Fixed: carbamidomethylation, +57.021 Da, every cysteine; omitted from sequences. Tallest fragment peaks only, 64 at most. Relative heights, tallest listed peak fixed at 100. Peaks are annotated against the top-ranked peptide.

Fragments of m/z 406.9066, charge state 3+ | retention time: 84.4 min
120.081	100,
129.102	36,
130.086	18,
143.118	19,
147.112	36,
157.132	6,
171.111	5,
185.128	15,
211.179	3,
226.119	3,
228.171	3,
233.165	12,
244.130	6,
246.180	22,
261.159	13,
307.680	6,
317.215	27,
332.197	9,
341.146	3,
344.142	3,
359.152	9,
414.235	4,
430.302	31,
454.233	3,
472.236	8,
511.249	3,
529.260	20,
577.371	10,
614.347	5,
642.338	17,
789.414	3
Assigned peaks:
Imm-F 120.081
y1-H2O+ 129.102
y1-NH3+ 130.086
a2+ 143.118
y1+ 147.112
internal-LA-CO 157.132
b2+ 171.111
internal-LA 185.128
y2-H2O+ 228.171
internal-LF-CO 233.165
internal-KD 244.130
y2+ 246.180
internal-LF 261.159
y3+ 317.215
internal-FLA 332.197
internal-DDL 344.142
internal-KDD 359.152
b4+ 414.235
y4+ 430.302
internal-LKDD 472.236
b5-H2O+ 511.249
b5+ 529.260
y5+ 577.371
a6+ 614.347
b6+ 642.338
b7+ 789.414
Best hit: GLKDDLFLAVK [secure, 99%]
Formula: C57H95N13O16; Calculated monoisotopic mass: 1217.7020 Da; Error: -3.3 ppm; Explained intensity: 96%; Cleavages seen: 8 of 10; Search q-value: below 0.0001; Species: Rattus norvegicus; Order not shown by the fragments: G1-L2, K3-D4

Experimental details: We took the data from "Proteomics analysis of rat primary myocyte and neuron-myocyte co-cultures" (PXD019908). The sample was sourced from Rattus norvegicus. Protease: trypsin. Analysis was carried out on Q Exactive.